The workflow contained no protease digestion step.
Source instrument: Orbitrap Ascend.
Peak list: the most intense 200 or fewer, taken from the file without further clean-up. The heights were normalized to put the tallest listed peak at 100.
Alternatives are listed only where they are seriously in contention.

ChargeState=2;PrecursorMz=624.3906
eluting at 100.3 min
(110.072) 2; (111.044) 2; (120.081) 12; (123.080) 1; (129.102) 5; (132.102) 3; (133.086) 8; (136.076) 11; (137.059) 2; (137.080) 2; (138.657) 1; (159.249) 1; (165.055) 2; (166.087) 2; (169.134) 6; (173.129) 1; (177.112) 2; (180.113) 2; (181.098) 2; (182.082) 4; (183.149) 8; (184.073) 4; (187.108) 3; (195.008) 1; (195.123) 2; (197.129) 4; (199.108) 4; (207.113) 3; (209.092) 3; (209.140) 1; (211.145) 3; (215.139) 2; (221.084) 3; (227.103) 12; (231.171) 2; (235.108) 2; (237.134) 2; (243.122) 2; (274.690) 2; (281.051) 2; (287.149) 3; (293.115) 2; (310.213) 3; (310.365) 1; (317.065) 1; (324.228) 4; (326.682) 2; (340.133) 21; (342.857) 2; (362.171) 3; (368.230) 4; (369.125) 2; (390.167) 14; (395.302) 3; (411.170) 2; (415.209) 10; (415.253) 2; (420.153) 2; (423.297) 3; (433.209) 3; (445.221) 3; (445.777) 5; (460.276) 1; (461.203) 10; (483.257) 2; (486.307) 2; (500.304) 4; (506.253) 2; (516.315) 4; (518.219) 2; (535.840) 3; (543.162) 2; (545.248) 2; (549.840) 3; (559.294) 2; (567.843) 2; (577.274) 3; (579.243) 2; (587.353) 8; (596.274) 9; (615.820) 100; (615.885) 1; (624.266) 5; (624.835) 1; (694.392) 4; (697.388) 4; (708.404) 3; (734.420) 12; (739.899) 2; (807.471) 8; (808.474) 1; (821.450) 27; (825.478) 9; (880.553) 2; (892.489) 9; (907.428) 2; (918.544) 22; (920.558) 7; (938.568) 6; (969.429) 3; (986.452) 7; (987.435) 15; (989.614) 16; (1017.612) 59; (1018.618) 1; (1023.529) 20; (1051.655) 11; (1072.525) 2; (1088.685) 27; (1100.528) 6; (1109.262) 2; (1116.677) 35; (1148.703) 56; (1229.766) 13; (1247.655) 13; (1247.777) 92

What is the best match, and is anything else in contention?
VPLLKTLDHVL - near certain

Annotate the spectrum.
- prec, 1247.777
- b9, 1017.612
- y10, 1148.703
- b10, 1116.677
- a10, 1088.685
- a9, 989.614
- y9, 1051.655
- y7, 825.478
- y7-H2O, 807.471
- y8-H2O, 920.558
- a2, 169.134
- y8, 938.568
- y6, 697.388
- internal PLL, 324.228
- y3, 368.230
- b2, 197.129
- b9-H2O++, 500.304
- y1, 132.102
- b3, 310.213
- b10-H2O++, 549.840
- a4, 395.302
- b4, 423.297
- b8, 880.553
- y4, 483.257
- y2, 231.171
- immonium H, 110.072
- b9 isotope, 1018.618
- y7-H2O isotope, 808.474
Looks chimeric with: QPMASFARDLL, charge 2, m/z 624.82; its peaks: y4 516.315, y5 587.353, y6 734.420, y7 821.450, y8 892.489, y9 1023.529